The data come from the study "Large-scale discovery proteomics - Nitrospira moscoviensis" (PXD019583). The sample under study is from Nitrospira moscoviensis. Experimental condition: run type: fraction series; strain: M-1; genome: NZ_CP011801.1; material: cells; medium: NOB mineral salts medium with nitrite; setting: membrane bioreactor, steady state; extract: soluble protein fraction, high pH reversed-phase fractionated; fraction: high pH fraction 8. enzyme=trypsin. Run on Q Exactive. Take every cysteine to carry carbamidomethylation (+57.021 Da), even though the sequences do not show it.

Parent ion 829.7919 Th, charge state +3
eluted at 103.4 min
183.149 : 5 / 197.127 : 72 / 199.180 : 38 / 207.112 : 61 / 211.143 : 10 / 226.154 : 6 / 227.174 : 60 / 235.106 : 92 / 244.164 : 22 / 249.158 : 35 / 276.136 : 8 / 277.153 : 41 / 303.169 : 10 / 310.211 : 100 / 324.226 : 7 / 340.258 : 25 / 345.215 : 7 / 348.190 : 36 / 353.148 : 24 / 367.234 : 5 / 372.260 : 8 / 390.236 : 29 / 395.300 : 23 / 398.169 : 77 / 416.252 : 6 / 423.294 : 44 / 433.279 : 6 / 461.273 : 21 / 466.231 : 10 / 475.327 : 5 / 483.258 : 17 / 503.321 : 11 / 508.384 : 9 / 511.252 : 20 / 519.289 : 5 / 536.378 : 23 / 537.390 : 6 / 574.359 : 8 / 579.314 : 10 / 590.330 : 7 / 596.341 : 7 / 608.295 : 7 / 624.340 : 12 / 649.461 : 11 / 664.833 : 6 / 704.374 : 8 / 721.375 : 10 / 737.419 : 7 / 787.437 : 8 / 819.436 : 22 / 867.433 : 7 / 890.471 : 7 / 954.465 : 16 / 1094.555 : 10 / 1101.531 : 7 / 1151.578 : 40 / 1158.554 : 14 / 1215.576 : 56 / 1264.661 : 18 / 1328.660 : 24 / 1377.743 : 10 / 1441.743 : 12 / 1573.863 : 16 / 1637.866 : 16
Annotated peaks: 244.16 [y2+ +PK], 372.26 [y3+ +K], 519.29 [y4+ +M(ox)], 590.33 [y5+ +A], 704.37 [y6+ +N], 867.43 [y7+ +Y], 954.47 [y8+ +S], 1101.53 [y9+ +F], 1158.55 [y10+ +G], 1215.58 [y11+ +G], 608.30 [y11++], 1328.66 [y12+ +I], 664.83 [y12++], 1441.74 [y13+ +L], 721.38 [y13++], 1637.87 [y15+ +PV], 819.44 [y15++], 235.11 [b2+ +YA], 398.17 [b3+ +Y], 511.25 [b4+ +L], 624.34 [b5+ +I], 737.42 [b6+ +L], 226.15 [y2-H2O+], 890.47 [y8-CH4SO+], 1094.56 [y10-CH4SO+], 1151.58 [y11-CH4SO+], 1264.66 [y12-CH4SO+], 1377.74 [y13-CH4SO+], 1573.86 [y15-CH4SO+], 787.44 [y15-CH4SO++], 207.11 [a2+], 483.26 [a4+], 596.34 [a5+], 310.21 [int LPV], 324.23 [int LLP], 340.26 [int LIL], 348.19 [int AYL], 390.24 [int YLI], 423.29 [int LLPV], 461.27 [int AYLI], 503.32 [int YLIL]
Rank 1: YAYLILLPVLIGGFSYNAM(ox)KPK
Assignment confidence: 99%
Mods: oxidation on M19 | Calculated mass: 2486.3647 Da | Precursor error: -4.4 ppm | Share of listed intensity explained: 68% | Bonds covered: 18 of 21 | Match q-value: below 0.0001